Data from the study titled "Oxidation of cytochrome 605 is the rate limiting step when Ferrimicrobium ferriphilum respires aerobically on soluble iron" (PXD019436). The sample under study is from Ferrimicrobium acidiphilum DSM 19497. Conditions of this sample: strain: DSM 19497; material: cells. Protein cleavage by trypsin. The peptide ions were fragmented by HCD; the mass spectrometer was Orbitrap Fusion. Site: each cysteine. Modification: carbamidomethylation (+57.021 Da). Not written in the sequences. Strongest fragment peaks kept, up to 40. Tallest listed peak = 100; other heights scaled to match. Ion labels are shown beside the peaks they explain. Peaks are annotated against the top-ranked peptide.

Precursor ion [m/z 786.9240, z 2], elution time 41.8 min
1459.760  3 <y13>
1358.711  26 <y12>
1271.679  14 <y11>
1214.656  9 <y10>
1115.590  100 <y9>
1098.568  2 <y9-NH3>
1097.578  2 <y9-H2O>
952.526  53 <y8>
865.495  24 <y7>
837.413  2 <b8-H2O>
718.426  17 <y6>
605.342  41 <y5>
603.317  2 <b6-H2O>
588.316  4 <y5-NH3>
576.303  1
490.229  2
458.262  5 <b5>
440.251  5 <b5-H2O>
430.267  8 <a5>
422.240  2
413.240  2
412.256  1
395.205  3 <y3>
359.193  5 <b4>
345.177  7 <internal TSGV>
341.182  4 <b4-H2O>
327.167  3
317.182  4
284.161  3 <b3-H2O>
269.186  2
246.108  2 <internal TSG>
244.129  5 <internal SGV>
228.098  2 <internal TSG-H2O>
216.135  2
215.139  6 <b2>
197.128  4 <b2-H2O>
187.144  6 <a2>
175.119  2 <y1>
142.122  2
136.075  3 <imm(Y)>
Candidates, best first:
1) LTSGVYSFLPLGYR [0.99]
Mods: none | Formula: C75H113N17O20 | Precursor error: -0.8 ppm | Intensity explained: 95% | Source protein: Proline--tRNA ligase (proS, A0A0D8FWE4) | Taxon: Ferrimicrobium acidiphilum